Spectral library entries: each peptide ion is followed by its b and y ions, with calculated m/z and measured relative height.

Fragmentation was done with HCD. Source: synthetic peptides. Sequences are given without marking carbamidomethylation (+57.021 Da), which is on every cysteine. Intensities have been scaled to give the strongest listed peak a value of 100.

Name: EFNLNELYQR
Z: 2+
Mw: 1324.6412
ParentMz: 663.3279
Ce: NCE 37
mz: [175.119, 277.118, 303.178, 391.161, 466.241, 504.245, 579.325, 708.367, 822.410, 935.495, 1049.537]
intensity: [39, 21, 24, 15, 49, 4, 55, 44, 100, 37, 42]
ion: ["y1", "b2", "y2", "b3", "y3", "b4", "y4", "y5", "y6", "y7", "y8"]

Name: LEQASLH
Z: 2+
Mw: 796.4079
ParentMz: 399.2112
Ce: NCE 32
mz: [156.077, 243.134, 269.161, 356.193, 427.230, 555.289, 684.331]
intensity: [100, 18, 20, 29, 19, 7, 8]
ion: ["y1", "b2", "y2", "y3", "y4", "y5", "y6"]

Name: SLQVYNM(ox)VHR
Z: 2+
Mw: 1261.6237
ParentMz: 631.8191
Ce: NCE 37
mz: [175.119, 201.123, 312.178, 329.182, 336.666, 411.246, 418.198, 428.250, 467.732, 558.282, 591.314, 672.325, 835.388, 934.456, 1062.515]
intensity: [83, 85, 52, 90, 8, 27, 10, 12, 2, 12, 10, 45, 100, 60, 22]
ion: ["y1", "b2", "y2", "b3", "y5(2+)", "y3", "y6(2+)", "b4", "y7(2+)", "y4", "b5", "y5", "y6", "y7", "y8"]

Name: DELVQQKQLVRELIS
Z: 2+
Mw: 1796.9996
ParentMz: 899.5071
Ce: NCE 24
mz: [245.077, 358.161, 457.229, 585.288, 617.362, 669.380, 671.396, 713.346, 716.430, 720.930, 733.902, 777.472, 790.444, 829.514, 841.441, 841.994, 846.986, 957.573, 969.500, 1082.584, 1085.668, 1181.652, 1213.726, 1341.785]
intensity: [6, 18, 11, 3, 14, 6, 10, 4, 6, 6, 9, 16, 54, 6, 2, 14, 100, 10, 4, 3, 5, 5, 5, 5]
ion: ["b2", "b3", "b4", "b5", "y5", "b11(2+)", "y11(2+)", "b6", "y6", "y12(2+)", "b12(2+)", "y13(2+)", "b13(2+)", "y7", "b7", "y14(2+)", "b14(2+)", "y8", "b8", "b9", "y9", "b10", "y10", "y11"]

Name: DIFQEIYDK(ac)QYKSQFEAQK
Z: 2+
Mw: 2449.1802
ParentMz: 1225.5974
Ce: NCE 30
mz: [147.113, 229.118, 275.171, 346.208, 376.187, 475.251, 504.245, 622.320, 633.288, 713.870, 746.372, 750.378, 771.383, 837.410, 852.915, 909.435, 965.505, 973.978, 1024.462, 1038.008, 1111.542, 1128.568, 1168.084, 1194.568, 1256.627, 1322.626, 1426.733, 1485.690, 1541.759, 1700.817, 1704.823, 1817.907]
intensity: [10, 33, 20, 38, 22, 23, 25, 25, 100, 6, 29, 12, 6, 52, 9, 23, 36, 8, 4, 6, 23, 31, 2, 8, 16, 4, 24, 2, 20, 2, 25, 7]
ion: ["y1", "b2", "y2", "y3", "b3", "y4", "b4", "y5", "b5", "y11(2+)", "b6", "y6", "y12(2+)", "y7", "y13(2+)", "b7", "y8", "y15(2+)", "b8", "y16(2+)", "y17(2+)", "y9", "y18(2+)", "b9", "y10", "b10", "y11", "b11", "y12", "b13", "y13", "y14"]

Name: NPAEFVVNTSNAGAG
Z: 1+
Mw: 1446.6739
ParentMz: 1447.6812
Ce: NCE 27
mz: [412.183, 559.251, 658.320, 691.301, 757.388, 790.369, 871.431, 972.479, 1173.553, 1244.591, 1301.612, 1333.638, 1372.649]
intensity: [30, 55, 100, 19, 75, 26, 29, 27, 16, 50, 13, 14, 11]
ion: ["b4", "b5", "b6", "y8", "b7", "y9", "b8", "b9", "b11", "b12", "b13", "y14", "b14"]

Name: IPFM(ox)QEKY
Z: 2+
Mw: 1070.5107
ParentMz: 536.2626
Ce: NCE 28
mz: [182.081, 211.144, 310.176, 431.194, 439.219, 479.721, 505.248, 567.277, 633.307, 714.313, 762.349, 861.381, 890.444, 958.434]
intensity: [8, 5, 4, 3, 2, 100, 1, 2, 2, 5, 9, 14, 3, 23]
ion: ["y1", "b2", "y2", "y6(2+)", "y3", "y7(2+)", "b4", "y4", "b5", "y5", "b6", "y6", "b7", "y7"]

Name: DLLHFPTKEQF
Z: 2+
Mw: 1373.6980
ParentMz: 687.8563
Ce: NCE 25
mz: [166.086, 229.118, 294.145, 342.202, 423.187, 479.261, 517.259, 541.287, 551.282, 573.801, 605.317, 626.330, 630.343, 652.330, 723.382, 749.383, 824.430, 896.451, 952.525, 1033.510, 1081.568, 1146.594, 1209.626]
intensity: [11, 20, 16, 5, 6, 66, 80, 8, 7, 31, 79, 79, 13, 3, 4, 100, 9, 55, 11, 15, 11, 2, 2]
ion: ["y1", "b2", "y2", "b3", "y3", "b4", "y8(2+)", "b9(2+)", "y4", "y9(2+)", "b10(2+)", "b5", "y10(2+)", "y5", "b6", "y6", "b7", "y7", "b8", "y8", "b9", "y9", "b10"]

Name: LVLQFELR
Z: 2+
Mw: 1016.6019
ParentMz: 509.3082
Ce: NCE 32
mz: [175.119, 213.160, 288.203, 326.244, 346.690, 403.232, 417.246, 564.314, 692.373, 805.457, 904.525]
intensity: [6, 39, 14, 2, 2, 3, 6, 40, 38, 100, 11]
ion: ["y1", "b2", "y2", "b3", "y5(2+)", "y6(2+)", "y3", "y4", "y5", "y6", "y7"]